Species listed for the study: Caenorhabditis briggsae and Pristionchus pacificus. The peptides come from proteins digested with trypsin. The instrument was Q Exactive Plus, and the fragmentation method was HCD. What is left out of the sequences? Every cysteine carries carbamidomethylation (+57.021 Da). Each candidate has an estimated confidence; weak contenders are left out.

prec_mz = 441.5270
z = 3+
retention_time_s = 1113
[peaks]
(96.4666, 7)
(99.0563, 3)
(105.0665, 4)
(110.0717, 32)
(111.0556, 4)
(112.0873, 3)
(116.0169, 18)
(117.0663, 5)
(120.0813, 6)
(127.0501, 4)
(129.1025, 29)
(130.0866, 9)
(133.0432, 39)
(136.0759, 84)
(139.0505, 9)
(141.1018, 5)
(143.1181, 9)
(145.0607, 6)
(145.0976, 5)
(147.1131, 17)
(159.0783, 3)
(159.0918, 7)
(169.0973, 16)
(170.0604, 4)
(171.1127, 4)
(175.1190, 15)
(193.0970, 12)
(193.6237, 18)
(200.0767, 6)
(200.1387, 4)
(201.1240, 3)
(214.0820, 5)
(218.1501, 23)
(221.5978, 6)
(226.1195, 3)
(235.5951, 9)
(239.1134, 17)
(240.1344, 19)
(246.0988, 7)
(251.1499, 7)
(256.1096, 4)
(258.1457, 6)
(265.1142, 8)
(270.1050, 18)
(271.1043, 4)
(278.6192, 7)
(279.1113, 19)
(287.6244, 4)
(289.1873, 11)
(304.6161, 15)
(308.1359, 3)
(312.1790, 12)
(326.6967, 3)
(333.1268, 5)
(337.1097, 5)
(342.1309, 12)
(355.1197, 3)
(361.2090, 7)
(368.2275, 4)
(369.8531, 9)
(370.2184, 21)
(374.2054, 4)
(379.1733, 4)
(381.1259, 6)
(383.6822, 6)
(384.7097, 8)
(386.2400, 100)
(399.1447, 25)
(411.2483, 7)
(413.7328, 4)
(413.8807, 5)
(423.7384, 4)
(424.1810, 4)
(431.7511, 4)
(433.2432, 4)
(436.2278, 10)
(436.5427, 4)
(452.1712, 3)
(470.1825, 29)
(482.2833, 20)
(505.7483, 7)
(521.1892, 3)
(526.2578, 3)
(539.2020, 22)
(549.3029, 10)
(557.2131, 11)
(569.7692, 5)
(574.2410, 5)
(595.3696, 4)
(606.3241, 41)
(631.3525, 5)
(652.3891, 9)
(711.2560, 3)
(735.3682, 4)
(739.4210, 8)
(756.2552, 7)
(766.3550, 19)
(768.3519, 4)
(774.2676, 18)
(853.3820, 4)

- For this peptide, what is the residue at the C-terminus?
  Lysine, K.

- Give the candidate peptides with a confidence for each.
  - HTCASCGYPAAK (prob. 99%)

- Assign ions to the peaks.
  386.2400 (y4+), 136.0759 (immonium Y), 606.3241 (y6+), 133.0432 (immonium C(cam)), 110.0717 (immonium H), 470.1825 (b4+), 129.1025 (y1-H2O+), 399.1447 (b3+), 218.1501 (y2+), 539.2020 (b5-H2O+), 279.1113 (b5++), 240.1344 (int. PAA), 766.3550 (y7+), 193.6237 (y4++), 270.1050 (b5-H2O++), 774.2676 (b7+), 147.1131 (y1+), 239.1134 (b2+), 169.0973 (int. PA), 557.2131 (b5+), 289.1873 (y3+), 549.3029 (y5+), 130.0866 (y1-NH3+), 235.5951 (b4++), 756.2552 (b7-H2O+), 381.1259 (int. CGY), 383.6822 (y7++), 200.0767 (b3++), 145.0976 (y3++), 141.1018 (int. PA-CO), 853.3820 (y8+), 200.1387 (y2-H2O+), 111.0556 (b2-H2O++), 368.2275 (y4-H2O+), 452.1712 (b4-H2O+), 201.1240 (y2-NH3+), 159.0783 (int. AS)

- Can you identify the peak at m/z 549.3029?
  The peak at m/z 549.3029 belongs to y5+, i.e. the last 5 residues (YPAAK), charge 1+.

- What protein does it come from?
  Ribosomal protein L37 (WBGene00273844, A0A2A6B878, Pristionchus pacificus), residues 48 to 59.